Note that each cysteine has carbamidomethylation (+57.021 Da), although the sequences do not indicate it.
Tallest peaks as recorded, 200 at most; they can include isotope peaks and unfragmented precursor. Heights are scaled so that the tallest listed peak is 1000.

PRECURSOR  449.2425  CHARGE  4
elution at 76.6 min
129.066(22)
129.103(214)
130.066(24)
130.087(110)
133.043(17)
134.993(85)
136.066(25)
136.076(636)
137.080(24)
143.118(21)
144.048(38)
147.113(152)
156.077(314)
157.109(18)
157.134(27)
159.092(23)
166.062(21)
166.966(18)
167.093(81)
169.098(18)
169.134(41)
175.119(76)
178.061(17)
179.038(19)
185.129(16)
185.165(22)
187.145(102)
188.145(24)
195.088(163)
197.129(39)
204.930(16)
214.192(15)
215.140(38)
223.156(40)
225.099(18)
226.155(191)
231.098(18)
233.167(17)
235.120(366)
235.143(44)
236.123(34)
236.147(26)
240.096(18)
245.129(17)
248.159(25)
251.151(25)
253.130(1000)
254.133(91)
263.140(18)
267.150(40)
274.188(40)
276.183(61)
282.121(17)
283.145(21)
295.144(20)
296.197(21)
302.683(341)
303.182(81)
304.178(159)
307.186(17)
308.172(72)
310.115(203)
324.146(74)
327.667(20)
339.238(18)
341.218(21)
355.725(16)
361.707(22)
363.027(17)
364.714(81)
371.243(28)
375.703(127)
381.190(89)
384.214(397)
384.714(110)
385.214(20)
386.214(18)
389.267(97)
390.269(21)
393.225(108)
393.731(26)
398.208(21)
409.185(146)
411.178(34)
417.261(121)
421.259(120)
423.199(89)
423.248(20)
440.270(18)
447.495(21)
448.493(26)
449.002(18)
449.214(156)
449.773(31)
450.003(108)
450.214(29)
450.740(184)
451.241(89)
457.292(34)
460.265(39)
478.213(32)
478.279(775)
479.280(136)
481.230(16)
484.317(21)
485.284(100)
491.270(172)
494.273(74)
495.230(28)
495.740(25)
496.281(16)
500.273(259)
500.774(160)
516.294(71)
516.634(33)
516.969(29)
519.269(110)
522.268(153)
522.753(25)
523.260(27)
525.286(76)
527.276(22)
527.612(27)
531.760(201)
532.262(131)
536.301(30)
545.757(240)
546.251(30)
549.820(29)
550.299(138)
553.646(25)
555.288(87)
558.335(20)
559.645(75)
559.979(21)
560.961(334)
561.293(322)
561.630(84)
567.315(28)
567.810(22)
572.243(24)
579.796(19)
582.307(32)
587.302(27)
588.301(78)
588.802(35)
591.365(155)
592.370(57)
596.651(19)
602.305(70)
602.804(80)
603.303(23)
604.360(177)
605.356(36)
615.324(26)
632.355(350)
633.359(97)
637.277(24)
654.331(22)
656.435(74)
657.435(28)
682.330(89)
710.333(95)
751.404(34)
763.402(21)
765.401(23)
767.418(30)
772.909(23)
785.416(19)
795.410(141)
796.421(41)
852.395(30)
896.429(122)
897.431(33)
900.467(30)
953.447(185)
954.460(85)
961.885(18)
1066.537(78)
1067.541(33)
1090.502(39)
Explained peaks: 156.077 = y1 +H | 253.130 = y2 +P | 478.279 = y4 +PK | 591.365 = y5 +I | 364.714 = y6++ +H | 393.225 = y7++ +G | 900.467 = y8 +D | 500.273 = y9++ +V | 527.276 = y13+++ | 560.961 = y14+++ +T | 215.140 = b2 +IT | 371.243 = b3 +R | 485.284 = b4 +N | 632.355 = b5 +F | 795.410 = b6 +Y | 398.208 = b6++ | 1066.537 = b9 +VDG | 602.305 = b10++ +H | 235.120 = y2-H2O | 460.265 = y4-H2O | 491.270 = y9-H2O++ | 197.129 = b2-H2O | 615.324 = b5-NH3 | 308.172 = b5-NH3++ | 187.145 = a2 | 457.292 = a4 | 604.360 = a5 | 767.418 = a6 | 167.093 = int(GH-CO) | 195.088 = int(GH) | 223.156 = int(HI-CO) | 226.155 = int(PK) | 235.143 = int(YV-CO) | 251.151 = int(HI) | 263.140 = int(YV) | 310.115 = int(DGH) | 339.238 = int(IPK) | 409.185 = int(VDGH) | 423.199 = int(DGHI) | 519.269 = int(TRNF) | 136.076 = imm. Y | 137.080 = imm. Y M+1 | 236.123 = y2-H2O M+1 | 254.133 = y2 M+1 | 479.280 = y4 M+1 | 500.774 = y9++ M+1 | 527.612 = y13+++ M+1 | 561.293 = y14+++ M+1 | 561.630 = y14+++ M+2 | 592.370 = y5 M+1 | 602.804 = b10++ M+1 | 603.303 = b10++ M+2 | 633.359 = b5 M+1 | 1067.541 = b9 M+1
Candidate: ITRNFYVDGHIPKPH
Confidence: very high
Modifications: none
Calculated mass: 1792.9373 Da
Mass error: +2.0 ppm
Bond coverage: 13 of 14
Observed mass: 1792.941 Da
Order not shown by the fragments: P12-K13

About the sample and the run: Organism of origin: Mus musculus. Sample details: material: primary hepatocytes; genotype: liver-specific Cluh knockout. The peptides come from proteins digested with trypsin. Instrument: Q Exactive (fragmentation by HCD).